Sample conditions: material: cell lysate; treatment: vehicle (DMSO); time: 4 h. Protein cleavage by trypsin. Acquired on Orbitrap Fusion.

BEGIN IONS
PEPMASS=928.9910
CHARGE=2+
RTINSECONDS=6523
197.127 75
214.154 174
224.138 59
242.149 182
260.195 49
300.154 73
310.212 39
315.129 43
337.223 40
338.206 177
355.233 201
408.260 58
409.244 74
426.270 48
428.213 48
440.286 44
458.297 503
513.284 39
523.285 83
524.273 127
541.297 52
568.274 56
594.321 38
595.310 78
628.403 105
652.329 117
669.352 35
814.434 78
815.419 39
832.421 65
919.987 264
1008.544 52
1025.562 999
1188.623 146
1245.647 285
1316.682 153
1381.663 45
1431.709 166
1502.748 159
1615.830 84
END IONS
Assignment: QLLADAGYPNGEGLPTLK
Chance of being right: 99%
PTMs: none | Precursor error: -0.3 ppm | Share of listed intensity explained: 94% | Bond coverage: 10 of 17 | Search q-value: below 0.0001 | Organism: [Clostridium] asparagiforme | Measured neutral mass: 1855.967 Da | Residues whose order the peaks leave open: Q1-L2, P9-E12, G13-L14, P15-T16, L17-K18
Assigned peaks: 214.154 a2; 224.138 b2-H2O; 242.149 b2; 260.195 y2; 300.154 int. LAD; 315.129 int. ADAG; 337.223 b3-H2O; 338.206 b3-NH3; 355.233 b3; 408.260 b4-H2O; 409.244 b4-NH3; 426.270 b4; 440.286 y4-H2O; 458.297 y4; 513.284 y10²⁺; 523.285 b5-H2O; 524.273 b5-NH3; 541.297 b5; 568.274 int. PNGEGL; 594.321 b6-H2O; 595.310 b6-NH3; 628.403 y6; 652.329 b7-NH3; 669.352 b7; 832.421 b8; 919.987 p-H2O²⁺; 1025.562 y10; 1188.623 y11; 1245.647 y12; 1316.682 y13; 1381.663 b14-H2O; 1431.709 y14; 1502.748 y15; 1615.830 y16